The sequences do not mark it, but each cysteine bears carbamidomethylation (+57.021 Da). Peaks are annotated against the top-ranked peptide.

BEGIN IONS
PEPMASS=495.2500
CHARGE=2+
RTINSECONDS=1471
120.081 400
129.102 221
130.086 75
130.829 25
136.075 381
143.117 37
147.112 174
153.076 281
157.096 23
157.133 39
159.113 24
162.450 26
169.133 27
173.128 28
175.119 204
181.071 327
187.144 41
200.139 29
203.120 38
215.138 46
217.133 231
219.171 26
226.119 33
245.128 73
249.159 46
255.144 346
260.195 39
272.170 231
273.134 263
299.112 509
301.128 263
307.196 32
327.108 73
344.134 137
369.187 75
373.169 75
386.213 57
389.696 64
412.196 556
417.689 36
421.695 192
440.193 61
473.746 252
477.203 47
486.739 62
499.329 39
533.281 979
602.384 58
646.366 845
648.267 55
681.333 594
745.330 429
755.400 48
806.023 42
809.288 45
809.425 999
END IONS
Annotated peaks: 175.119 -> y1 | 272.170 -> y2 | 386.213 -> y3 | 533.281 -> y4 | 646.366 -> y5 | 809.425 -> y6 | 181.071 -> b1 | 344.134 -> b2 | 255.144 -> y2-NH3 | 369.187 -> y3-NH3 | 153.076 -> a1 | 486.739 -> parent-NH3++ | 120.081 -> Imm-F | 136.075 -> Imm-Y
Possible sequences:
1. (carb)-HYIFNPR, probability 99%
Modifications: carbamylation on the N-terminus
Error: -2.5 ppm
Observed mass: 988.485 Da
Residues the ladder does not order: none

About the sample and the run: The sample originates from Homo sapiens. Conditions of this sample: run type: fraction series; strain: HEK293; material: cells; dose: 1 mg peptide; fraction: 06. Protease used: trypsin. Fragmentation by HCD.